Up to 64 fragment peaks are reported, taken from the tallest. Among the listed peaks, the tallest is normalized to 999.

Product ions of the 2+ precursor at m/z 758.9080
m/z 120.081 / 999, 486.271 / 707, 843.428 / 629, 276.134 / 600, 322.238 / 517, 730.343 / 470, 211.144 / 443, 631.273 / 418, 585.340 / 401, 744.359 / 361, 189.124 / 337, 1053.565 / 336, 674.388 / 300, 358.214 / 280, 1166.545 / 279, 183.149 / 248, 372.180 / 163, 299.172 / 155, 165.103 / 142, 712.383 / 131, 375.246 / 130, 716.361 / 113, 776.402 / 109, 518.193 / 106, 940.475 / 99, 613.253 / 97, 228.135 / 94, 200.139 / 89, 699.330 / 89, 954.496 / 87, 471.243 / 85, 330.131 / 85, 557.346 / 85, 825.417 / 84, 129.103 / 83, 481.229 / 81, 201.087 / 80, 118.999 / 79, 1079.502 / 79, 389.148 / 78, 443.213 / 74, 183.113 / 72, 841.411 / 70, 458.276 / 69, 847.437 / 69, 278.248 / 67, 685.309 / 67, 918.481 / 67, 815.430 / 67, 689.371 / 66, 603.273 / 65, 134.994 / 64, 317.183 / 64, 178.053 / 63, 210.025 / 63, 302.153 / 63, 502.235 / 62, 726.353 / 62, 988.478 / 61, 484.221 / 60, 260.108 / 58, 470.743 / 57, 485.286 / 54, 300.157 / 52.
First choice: IGMAEEIVPLFQVA [0.99]
Chemical formula: C70H113N15O20S | Theoretical neutral mass: 1515.8007 Da | Mass error: +0.5 ppm | Matched intensity: 53% | Bond coverage: 9 of 13 | Protein: Acetyl-CoA carboxylase (ACC1, Q00955) | Protein positions: 1629-1642 | Protein's organism: Saccharomyces cerevisiae | Cleavage: one end was not made by the enzyme
Assigned peaks: 120.081 is imm. F, 189.124 is y2, 260.108 is internal GMA, 299.172 is y3-H2O, 300.157 is y3-NH3, 302.153 is b3, 317.183 is y3, 330.131 is internal AEE, 358.214 is internal PLF, 389.148 is internal GMAE, 443.213 is internal AEEI, 471.243 is internal EEIV, 484.221 is b5-H2O, 486.271 is internal PLFQ, 502.235 is b5, 585.340 is internal PLFQV, 631.273 is b6, 674.388 is y6, 716.361 is a7, 726.353 is b7-H2O, 744.359 is b7, 815.430 is a8, 825.417 is b8-H2O, 843.428 is b8, 940.475 is b9, 1053.565 is b10

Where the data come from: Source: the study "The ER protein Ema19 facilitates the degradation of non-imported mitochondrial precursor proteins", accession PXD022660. Species in the dataset: Chlamydomonas reinhardtii and Saccharomyces cerevisiae. The digestion used trypsin. Spectrometer: Q Exactive HF. Charge deconvolution was applied to those fragments whose charge was readable.